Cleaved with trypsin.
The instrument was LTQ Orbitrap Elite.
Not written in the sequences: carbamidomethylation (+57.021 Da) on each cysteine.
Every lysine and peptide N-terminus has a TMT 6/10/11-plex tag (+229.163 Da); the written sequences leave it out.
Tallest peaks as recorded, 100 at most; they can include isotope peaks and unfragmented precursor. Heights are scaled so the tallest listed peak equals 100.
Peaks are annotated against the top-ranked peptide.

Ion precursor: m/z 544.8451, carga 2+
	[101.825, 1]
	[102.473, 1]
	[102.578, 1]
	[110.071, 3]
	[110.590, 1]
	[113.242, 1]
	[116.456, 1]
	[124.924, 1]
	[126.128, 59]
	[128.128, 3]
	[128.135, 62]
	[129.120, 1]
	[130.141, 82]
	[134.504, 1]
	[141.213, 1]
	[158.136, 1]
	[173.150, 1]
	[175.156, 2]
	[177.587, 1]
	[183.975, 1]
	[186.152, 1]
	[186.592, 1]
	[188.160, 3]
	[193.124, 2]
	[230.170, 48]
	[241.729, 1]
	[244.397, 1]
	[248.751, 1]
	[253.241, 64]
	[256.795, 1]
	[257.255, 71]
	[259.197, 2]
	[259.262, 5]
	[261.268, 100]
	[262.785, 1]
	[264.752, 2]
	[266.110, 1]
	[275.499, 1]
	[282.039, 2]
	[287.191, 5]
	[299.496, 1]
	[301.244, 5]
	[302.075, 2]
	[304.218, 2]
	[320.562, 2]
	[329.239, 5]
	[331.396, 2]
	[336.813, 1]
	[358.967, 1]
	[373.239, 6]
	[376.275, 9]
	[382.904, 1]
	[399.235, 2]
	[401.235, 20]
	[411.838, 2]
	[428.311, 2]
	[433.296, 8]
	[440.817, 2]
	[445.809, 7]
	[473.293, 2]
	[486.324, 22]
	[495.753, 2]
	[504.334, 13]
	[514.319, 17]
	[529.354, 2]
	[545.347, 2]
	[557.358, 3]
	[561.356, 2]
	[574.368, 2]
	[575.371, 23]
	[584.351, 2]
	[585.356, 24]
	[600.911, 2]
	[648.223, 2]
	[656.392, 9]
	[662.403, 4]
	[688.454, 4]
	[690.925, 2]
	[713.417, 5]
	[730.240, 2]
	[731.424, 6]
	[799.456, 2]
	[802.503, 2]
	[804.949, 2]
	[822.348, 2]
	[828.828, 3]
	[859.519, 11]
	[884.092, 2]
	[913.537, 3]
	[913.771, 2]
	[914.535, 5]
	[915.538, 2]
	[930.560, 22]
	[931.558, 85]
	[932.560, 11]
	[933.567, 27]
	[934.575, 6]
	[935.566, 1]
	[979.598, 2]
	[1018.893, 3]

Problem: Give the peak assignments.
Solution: 376.28 -> y1 +K; 433.30 -> y2 +G; 504.33 -> y3 +A; 575.37 -> y4 +A; 688.45 -> y5 +I; 802.50 -> y6 +N; 287.19 -> b1 +G; 401.24 -> b2 +N; 514.32 -> b3 +I; 585.36 -> b4 +A; 656.39 -> b5 +A; 713.42 -> b6 +G; 557.36 -> y4-H2O; 259.20 -> a1; 373.24 -> a2; 486.32 -> a3; 230.17 -> cleaved tag; 126.13 -> tag reporter; 128.13 -> tag reporter; 128.14 -> tag reporter; 130.14 -> tag reporter

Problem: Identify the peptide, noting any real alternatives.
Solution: GNIAAGK
Est. probability: 99%
Other candidates: none close

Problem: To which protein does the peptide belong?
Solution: T-complex protein 1 subunit gamma (MGAL_10B045518, A0A8B6E7D7), residues 14 to 20.